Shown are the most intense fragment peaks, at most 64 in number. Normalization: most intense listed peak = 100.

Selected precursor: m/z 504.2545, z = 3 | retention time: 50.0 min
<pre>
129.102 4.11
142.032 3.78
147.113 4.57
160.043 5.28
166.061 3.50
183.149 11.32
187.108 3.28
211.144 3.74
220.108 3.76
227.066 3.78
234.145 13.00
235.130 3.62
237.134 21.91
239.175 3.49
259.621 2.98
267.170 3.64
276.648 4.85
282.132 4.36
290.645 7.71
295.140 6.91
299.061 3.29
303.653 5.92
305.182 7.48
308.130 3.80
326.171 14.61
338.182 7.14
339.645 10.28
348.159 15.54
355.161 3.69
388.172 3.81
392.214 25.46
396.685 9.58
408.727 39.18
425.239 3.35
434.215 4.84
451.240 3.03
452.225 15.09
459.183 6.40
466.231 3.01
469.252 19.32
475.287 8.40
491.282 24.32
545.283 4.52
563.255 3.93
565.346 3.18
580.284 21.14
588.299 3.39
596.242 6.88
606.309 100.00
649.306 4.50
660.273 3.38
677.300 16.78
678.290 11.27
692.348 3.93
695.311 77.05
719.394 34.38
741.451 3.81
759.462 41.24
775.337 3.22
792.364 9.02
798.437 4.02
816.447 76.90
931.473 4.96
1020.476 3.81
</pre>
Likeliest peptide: VHTNQDPLDVSASK
Probability: 0.99
Mods: none | Theoretical neutral mass: 1509.7423 Da | Precursor error: -0.4 ppm | Bond coverage: 12 of 13 | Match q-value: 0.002 | Observed mass: 1509.742 Da | Stretches of unproven order: V1-H2
Explained peaks: 129.102: y_1-H2O, 147.113: y_1, 183.149: internal-PL-CO, 187.108: internal-VS, 211.144: internal-PL, 234.145: y_2, 237.134: b_2, 282.132: b_5-NH3^2+, 290.645: b_5^2+, 305.182: y_3, 326.171: internal-DPL, 338.182: b_3, 339.645: b_6-NH3^2+, 348.159: b_6^2+, 388.172: b_7-NH3^2+, 392.214: y_4, 396.685: b_7^2+, 408.727: y_8^2+, 425.239: internal-PLDV, 434.215: b_4-H2O, 452.225: b_4, 459.183: internal-TNQD, 491.282: y_5, 563.255: b_5-NH3, 580.284: b_5, 588.299: y_6-H2O, 606.309: y_6, 677.300: b_6-H2O, 678.290: b_6-NH3, 695.311: b_6, 719.394: y_7, 775.337: b_7-NH3, 792.364: b_7, 798.437: y_8-H2O, 816.447: y_8, 931.473: y_9, 1020.476: b_9

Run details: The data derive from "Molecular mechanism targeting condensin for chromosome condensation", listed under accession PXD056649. Species of origin: Saccharomyces cerevisiae. Experimental condition: material: recombinant full-length Sgo1 with condensin holo-complex; treatment: BS3 crosslinking; extract: gel band, GluC then trypsin digest. Cleavage enzyme: trypsin. The data come from Orbitrap Fusion Lumos.